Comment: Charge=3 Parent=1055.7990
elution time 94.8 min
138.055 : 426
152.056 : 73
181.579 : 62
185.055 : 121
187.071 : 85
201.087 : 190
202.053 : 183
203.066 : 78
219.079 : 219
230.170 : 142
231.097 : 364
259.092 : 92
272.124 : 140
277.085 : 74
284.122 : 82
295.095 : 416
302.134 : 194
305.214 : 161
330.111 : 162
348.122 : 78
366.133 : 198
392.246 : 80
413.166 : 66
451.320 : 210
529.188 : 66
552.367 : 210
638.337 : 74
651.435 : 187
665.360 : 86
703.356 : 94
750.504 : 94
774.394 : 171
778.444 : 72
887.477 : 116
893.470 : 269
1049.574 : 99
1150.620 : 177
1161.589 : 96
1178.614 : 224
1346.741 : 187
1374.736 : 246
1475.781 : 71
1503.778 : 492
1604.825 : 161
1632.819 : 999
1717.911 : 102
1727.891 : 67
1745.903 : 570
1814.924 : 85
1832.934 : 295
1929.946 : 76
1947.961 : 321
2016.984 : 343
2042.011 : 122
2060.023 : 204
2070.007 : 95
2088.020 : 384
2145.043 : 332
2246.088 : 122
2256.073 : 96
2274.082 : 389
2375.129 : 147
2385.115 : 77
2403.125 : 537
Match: (tmtpro)-SC(cam)LLDREPVEELSDS(ph)AGEEVAEAM(ox)E
Assignment confidence: very likely, 95%
Could also be: none
Modifications: a TMTpro tag on the N-terminus, carbamidomethylation on C2, phosphorylation on S15 and oxidation on M24
Calculated mass: 3164.3739 Da
Precursor error: +0.4 ppm
Matched intensity: 74%
Backbone bonds with an ion: 15 of 24
Protein match: Ribonuclease P/MRP protein subunit POP5 (Pop5, Q9DB28)
Location: 145-169
Protein's organism: Mus musculus
Residues the ladder does not order: C2-L3, S15-E22, M24-E25
Fragment matches: 295.10 = y2; 366.13 = y3; 392.25 = b1; 665.36 = b3; 778.44 = b4; 893.47 = b5; 1049.57 = b6; 1178.61 = b7; 638.34 = b8^2; 1374.74 = b9; 1503.78 = b10; 1632.82 = b11; 1745.90 = b12; 1832.93 = b13; 1947.96 = b14; 231.10 = y2-64; 277.09 = y2-18; 302.13 = y3-64; 348.12 = y3-18; 1161.59 = b7-17; 1727.89 = b12-18; 1814.92 = b13-18; 1929.95 = b14-18; 2016.98 = b15-98; 2088.02 = b16-98; 2145.04 = b17-98; 2274.08 = b18-98; 2403.13 = b19-98; 1150.62 = a7; 1346.74 = a9; 1475.78 = a10; 1604.83 = a11; 1717.91 = a12; 185.06 = int(SD-18); 187.07 = int(GE); 201.09 = int(AE); 203.07 = int(SD); 219.08 = int(AM(ox)); 259.09 = int(EE); 272.12 = int(AEA); 305.21 = whole tag

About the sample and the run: Source organism: Mus musculus. Sample details: material: chondrocytes; extract: phosphopeptide enriched (Fe-NTA); fraction: 07. Digested with trypsin. The instrument in this experiment was Orbitrap Fusion Lumos.